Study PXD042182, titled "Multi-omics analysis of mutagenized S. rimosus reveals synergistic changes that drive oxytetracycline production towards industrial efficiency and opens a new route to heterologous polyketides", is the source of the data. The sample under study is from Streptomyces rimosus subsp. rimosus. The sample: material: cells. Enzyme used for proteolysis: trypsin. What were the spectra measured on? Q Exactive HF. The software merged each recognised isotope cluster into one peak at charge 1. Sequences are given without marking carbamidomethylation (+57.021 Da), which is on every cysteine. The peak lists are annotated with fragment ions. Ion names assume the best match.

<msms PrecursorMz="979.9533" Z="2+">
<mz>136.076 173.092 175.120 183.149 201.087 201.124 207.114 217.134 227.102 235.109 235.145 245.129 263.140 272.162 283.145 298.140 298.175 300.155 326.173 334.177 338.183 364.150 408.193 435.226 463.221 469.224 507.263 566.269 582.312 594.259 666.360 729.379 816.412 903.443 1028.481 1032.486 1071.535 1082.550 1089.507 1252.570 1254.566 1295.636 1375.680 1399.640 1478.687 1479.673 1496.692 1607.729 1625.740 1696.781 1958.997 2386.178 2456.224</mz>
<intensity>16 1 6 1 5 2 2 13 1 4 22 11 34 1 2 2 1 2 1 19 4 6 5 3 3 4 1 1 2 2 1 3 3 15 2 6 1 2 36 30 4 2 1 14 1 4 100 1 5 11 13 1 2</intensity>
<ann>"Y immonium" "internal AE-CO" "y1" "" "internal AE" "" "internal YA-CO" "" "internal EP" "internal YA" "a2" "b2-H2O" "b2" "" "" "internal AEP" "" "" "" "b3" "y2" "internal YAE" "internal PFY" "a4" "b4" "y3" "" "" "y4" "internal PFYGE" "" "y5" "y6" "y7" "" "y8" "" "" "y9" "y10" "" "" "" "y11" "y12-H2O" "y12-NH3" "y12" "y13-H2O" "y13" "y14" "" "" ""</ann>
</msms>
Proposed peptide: VYAEPFYGESSFLMYR (prob. 0.99)
PTMs: none
Calculated monoisotopic mass: 1957.8920 Da
Precursor mass error: +0.0 ppm
Matched intensity: 87%
Stretches of unproven order: V1-Y2